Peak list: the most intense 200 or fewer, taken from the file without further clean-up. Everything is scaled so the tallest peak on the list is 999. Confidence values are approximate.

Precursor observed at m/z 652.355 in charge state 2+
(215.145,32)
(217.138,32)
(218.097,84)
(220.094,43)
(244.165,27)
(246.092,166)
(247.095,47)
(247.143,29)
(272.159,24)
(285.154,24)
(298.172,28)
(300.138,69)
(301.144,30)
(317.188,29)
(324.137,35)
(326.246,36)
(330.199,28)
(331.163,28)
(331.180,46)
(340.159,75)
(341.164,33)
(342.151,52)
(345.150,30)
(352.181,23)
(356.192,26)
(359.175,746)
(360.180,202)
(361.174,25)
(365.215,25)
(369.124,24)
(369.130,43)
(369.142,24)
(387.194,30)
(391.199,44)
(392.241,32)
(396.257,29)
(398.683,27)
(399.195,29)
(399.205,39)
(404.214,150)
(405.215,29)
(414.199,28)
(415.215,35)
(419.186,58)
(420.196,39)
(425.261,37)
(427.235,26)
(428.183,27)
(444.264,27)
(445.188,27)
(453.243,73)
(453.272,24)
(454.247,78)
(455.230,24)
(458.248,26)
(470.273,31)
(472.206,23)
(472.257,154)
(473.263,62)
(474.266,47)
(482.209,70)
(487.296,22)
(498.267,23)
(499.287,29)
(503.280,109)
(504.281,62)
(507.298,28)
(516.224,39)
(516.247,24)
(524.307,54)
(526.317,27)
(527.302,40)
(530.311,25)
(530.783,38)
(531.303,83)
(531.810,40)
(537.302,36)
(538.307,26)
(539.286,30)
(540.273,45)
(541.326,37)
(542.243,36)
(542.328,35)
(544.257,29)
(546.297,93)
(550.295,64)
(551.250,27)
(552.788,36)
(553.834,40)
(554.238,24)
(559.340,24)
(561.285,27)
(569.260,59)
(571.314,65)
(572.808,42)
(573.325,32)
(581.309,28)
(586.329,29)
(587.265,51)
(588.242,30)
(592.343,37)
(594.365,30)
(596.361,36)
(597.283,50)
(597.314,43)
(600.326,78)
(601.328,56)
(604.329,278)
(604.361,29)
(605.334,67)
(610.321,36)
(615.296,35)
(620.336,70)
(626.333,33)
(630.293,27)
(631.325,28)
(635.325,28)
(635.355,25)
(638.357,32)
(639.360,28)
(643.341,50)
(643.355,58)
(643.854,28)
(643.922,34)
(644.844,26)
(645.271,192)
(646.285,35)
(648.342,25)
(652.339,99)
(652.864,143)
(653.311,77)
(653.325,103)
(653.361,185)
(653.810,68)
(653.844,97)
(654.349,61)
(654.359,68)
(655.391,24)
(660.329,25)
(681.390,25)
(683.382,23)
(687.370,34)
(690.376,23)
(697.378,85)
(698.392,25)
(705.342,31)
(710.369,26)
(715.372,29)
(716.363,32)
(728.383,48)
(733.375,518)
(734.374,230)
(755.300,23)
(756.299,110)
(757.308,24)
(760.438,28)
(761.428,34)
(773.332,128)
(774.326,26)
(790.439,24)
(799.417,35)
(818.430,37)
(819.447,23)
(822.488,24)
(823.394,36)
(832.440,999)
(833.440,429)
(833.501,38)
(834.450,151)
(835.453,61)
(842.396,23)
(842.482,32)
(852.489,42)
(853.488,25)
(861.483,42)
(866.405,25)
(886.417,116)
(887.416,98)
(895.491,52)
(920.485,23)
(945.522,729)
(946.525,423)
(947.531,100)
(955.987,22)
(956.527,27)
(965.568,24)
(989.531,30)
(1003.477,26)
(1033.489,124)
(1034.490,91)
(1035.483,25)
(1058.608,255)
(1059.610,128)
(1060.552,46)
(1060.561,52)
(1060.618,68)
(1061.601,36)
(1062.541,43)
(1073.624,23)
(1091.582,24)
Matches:
1. NMLIVETVDAAK [0.99]
Mods: none | Intensity explained: 48% | Bond coverage: 7 of 11 | Measured neutral mass: 1302.695 Da | Stretches of unproven order: N1-M2, D9-K12
Peak annotations:
* 218.097 = a2
* 246.092 = b2
* 247.095 = b2 isotope
* 272.159 = y3-NH3
* 326.246 = internal LIV
* 331.180 = a3
* 342.151 = b3-NH3
* 359.175 = b3
* 360.180 = b3 isotope
* 404.214 = y4
* 405.215 = y4 isotope
* 444.264 = a4
* 454.247 = b4-H2O
* 455.230 = b4-NH3
* 472.257 = b4
* 473.263 = b4 isotope
* 503.280 = y5
* 504.281 = y5 isotope
* 604.329 = y6
* 605.334 = y6 isotope
* 643.341 = precursor-H2O²⁺
* 733.375 = y7
* 734.374 = y7 isotope
* 832.440 = y8
* 833.440 = y8 isotope
* 834.450 = y8 2nd isotope
* 835.453 = y8 3rd isotope
* 945.522 = y9
* 946.525 = y9 isotope
* 947.531 = y9 2nd isotope
* 1058.608 = y10
* 1059.610 = y10 isotope
* 1060.618 = y10 2nd isotope

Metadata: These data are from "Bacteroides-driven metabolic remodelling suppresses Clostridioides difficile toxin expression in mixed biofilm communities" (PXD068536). The sample material stems from Phocaeicola dorei CL02T00C15. Conditions of this sample: strain: CL02T00C15; medium: SAB+ broth. Digested with trypsin. For these measurements the instrument was timsTOF Pro.